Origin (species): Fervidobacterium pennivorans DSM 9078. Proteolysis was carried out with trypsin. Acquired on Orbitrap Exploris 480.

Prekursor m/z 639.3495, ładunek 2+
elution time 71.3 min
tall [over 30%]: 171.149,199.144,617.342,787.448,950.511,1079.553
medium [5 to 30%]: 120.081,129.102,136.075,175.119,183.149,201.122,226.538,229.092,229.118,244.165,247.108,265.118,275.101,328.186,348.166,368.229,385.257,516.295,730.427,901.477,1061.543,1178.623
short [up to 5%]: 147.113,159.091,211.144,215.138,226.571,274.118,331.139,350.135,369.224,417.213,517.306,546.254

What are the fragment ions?
y(1) = 175.119 | y(3) = 385.257 | y(4) = 516.295 | y(5) = 617.342 | y(6) = 730.427 | y(7) = 787.448 | y(8) = 950.511 | y(9) = 1079.553 | y(10) = 1178.623 | b(2) = 199.144 | b(3) = 328.186 | y(3)-NH3 = 368.229 | y(9)-H2O = 1061.543 | a(2) = 171.149 | int(PL-CO) = 183.149 | int(VE-CO) = 201.122 | int(PL) = 211.144 | int(LT) = 215.138 | int(VE) = 229.118 | int(EYG) = 350.135 | immonium Y = 136.075

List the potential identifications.
VVEYGLTMPLR
ID confidence: 99%
Not ruled out: none

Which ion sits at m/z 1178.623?
The ion observed at m/z 1178.623 is y(10). It represents the last 10 residues (VEYGLTMPLR), charge 1+.

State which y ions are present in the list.
y1, y3, y4, y5, y6, y7, y8, y9 and y10.